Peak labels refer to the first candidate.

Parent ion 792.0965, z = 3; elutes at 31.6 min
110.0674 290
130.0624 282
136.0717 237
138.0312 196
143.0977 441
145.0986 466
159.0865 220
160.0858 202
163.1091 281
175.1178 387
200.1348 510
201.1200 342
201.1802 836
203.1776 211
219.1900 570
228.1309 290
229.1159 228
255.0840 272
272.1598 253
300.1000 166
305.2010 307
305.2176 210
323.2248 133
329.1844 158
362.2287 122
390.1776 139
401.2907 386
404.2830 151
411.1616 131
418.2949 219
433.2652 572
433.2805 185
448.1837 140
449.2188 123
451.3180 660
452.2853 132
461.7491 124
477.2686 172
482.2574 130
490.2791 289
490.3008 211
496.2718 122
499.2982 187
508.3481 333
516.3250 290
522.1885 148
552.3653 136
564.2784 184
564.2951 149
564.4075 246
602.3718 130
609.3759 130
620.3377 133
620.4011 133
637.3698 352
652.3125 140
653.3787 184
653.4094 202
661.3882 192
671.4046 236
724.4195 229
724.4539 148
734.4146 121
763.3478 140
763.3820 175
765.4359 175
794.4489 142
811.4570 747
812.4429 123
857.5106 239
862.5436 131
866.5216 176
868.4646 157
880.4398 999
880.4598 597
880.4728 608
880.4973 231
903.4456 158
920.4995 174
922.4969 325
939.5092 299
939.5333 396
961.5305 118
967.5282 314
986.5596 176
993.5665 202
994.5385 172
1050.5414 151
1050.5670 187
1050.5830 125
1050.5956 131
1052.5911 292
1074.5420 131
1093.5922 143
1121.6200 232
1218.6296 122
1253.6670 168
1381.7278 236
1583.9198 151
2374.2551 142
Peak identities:
- 175.1178: y1+ +R
- 401.2907: y3+ +LL
- 516.3250: y4+ +D
- 653.3787: y5+ +H
- 724.4195: y6+ +A
- 811.4570: y7+ +S
- 939.5092: y8+ +Q
- 1052.5911: y9+ +L
- 1253.6670: y11+ +NS
- 1381.7278: y13+ +GA
- 433.2652: b1+ +[iTRAQ8plex]-Q
- 490.3008: b2+ +G
- 637.3698: b3+ +F
- 765.4359: b4+ +Q
- 880.4398: b5+ +D
- 1050.5414: b7+ +IG
- 499.2982: y4-NH3+
- 922.4969: y8-NH3+
- 461.7491: y8-NH3++
- 1121.6200: y10-H2O+
- 620.3377: b3-NH3+
- 1218.6296: b9-NH3+
- 609.3759: a3+
- 2374.2551: parent+
- 329.1844: int. SLQ
- 448.1837: int. GFQD
- 305.2176: intact tag
Peptide call: [iTRAQ8plex]-QGFQDIGANSLQSAHDLLR
Confidence: near certain, 99%
Mods: an iTRAQ 8-plex tag on the N-terminus
Intensity explained: 31%
Bonds covered: 16 of 18
Observed mass: 2373.268 Da
Residues the ladder does not order: N9-S10

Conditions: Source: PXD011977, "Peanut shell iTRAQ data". Taxon: Arachis hypogaea. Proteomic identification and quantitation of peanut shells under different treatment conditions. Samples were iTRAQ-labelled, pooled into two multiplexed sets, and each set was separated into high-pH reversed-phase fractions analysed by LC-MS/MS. Recorded for this sample: run type: fraction series; material: shell; extract: high-pH reversed-phase peptide fraction; itraq channels: mixed treatment conditions. Digestion enzyme: trypsin. The measurements were made on TripleTOF 5600.